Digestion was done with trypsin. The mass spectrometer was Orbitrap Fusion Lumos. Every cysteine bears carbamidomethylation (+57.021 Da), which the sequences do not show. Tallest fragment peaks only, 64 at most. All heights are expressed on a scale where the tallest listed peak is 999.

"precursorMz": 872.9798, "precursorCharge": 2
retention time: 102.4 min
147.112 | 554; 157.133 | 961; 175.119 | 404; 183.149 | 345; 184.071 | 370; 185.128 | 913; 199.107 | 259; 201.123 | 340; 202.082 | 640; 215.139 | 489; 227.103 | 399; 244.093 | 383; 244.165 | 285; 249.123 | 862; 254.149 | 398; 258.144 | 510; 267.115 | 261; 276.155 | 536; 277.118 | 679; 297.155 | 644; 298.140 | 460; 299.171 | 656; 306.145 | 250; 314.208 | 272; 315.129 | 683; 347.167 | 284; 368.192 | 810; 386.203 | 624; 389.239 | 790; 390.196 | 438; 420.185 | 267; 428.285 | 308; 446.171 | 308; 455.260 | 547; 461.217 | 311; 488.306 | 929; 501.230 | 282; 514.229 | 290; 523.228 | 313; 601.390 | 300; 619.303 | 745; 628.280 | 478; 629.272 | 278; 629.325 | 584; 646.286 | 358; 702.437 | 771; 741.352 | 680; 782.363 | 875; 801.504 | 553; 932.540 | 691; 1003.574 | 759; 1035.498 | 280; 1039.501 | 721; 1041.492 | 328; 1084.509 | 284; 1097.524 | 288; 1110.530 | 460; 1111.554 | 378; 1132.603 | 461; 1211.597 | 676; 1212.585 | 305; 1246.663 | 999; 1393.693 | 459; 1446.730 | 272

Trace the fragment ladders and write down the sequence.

The precursor's neutral mass is 1743.945 Da, given m/z 872.9798 and charge 2+.

The y ions, taken from the C-terminus, build up from water plus a proton (19.018):
y1 147.112: +128.094 = K
y2 276.155: +129.043 = E
y3 389.239: +113.084 = L/I
y4 488.306: +99.067 = V
y5 601.390: +113.084 = L/I
y6 702.437: +101.047 = T
y7 801.504: +99.067 = V
y8 932.540: +131.036 = M
y9 1003.574: +71.034 = A
y11 1246.663: +243.089 = a gap that fits D + Q, or E + N, or G + W (order open)
Difference between MH+ and the last y ion: 498.29 = an open gap

Start at 1.007 (a proton) and follow the b series from the N-terminus:
b2 185.128: +184.121 = a gap that fits A + L/I (order open)
b3 299.171: +114.043 = N
b4 386.203: +87.032 = S

b 386.203 plus y 1246.663 differs from the neutral mass plus two protons by 113.09 = L/I

The steps fix <184.121>NSL<243.089>AMVTLVLEK, where a mass stands for residues that they leave open. I and L are not distinguished.

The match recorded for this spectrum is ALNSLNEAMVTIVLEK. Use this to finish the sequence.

The gap of 184.121 is AL, calculated 184.121.
The gap of 243.089 is NE, calculated 243.086.
Peptide mass: 1743.944 Da (calculated).

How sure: confident, 99%
Peak annotations:
y(1): 147.112
y(2): 276.155
y(3): 389.239
y(4): 488.306
y(5): 601.390
y(6): 702.437
y(7): 801.504
y(8): 932.540
y(9): 1003.574
y(11): 1246.663
b(2): 185.128
b(3): 299.171
b(4): 386.203
y(2)-H2O: 258.144
b(4)-H2O: 368.192
a(2): 157.133
int VTI: 314.208
int NEA: 315.129
int NEAM: 446.171